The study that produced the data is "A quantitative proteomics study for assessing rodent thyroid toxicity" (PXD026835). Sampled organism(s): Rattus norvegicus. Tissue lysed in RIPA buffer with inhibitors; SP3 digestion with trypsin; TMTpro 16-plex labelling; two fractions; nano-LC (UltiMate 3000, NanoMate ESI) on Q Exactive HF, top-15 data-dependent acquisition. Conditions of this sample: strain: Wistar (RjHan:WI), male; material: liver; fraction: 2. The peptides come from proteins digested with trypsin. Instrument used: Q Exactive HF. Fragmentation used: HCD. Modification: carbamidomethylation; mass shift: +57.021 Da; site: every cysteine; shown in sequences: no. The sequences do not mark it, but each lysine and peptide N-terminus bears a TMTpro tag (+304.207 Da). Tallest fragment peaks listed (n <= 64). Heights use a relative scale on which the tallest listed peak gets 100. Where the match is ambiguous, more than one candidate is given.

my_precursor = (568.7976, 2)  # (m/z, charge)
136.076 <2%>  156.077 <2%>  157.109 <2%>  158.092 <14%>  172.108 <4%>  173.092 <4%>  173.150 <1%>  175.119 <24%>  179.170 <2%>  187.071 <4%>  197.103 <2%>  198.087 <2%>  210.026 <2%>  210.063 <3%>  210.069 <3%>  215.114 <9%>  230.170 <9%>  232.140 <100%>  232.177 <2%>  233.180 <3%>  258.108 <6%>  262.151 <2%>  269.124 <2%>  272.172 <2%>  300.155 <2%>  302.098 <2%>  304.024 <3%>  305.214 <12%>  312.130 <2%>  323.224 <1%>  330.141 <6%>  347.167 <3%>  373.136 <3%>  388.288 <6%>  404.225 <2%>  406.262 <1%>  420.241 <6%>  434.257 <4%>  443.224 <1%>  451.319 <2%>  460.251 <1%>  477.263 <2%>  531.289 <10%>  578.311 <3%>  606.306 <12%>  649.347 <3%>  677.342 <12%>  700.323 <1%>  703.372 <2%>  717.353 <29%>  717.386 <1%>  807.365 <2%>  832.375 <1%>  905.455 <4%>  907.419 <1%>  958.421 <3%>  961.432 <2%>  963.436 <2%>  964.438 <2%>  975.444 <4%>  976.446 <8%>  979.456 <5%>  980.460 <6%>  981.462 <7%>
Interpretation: DGEAIDGR
Confidence in the match: confident, 99%
Not ruled out: none close
Modified residues: only the fixed ones
Molecular formula: C40[13C]7H78N12[15N]2O18
Calculated mass: 1135.5794 Da
Error: +1.1 ppm
Cleavages seen: 7 of 7
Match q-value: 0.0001
From protein: IQ motif containing GTPase activating protein 2 (Iqgap2, A0A8I6AM38)
Residues: 1290-1297
Taxon: Rattus norvegicus
Precursor neutral mass: 1135.581 Da
Explained peaks: 157.109: y1-H2O+, 158.092: y1-NH3+, 175.119: y1+, 187.071: internal-GE, 215.114: y2-NH3+, 232.140: y2+, 258.108: internal-GEA, 300.155: internal-AID, 305.214: whole tag, 330.141: y3-NH3+, 347.167: y3+, 420.241: b1+, 443.224: y4-NH3+, 460.251: y4+, 477.263: b2+, 531.289: y5+, 578.311: a3+, 606.306: b3+, 649.347: a4+, 677.342: b4+, 700.323: y7-NH3+, 717.353: y7+, 905.455: b6+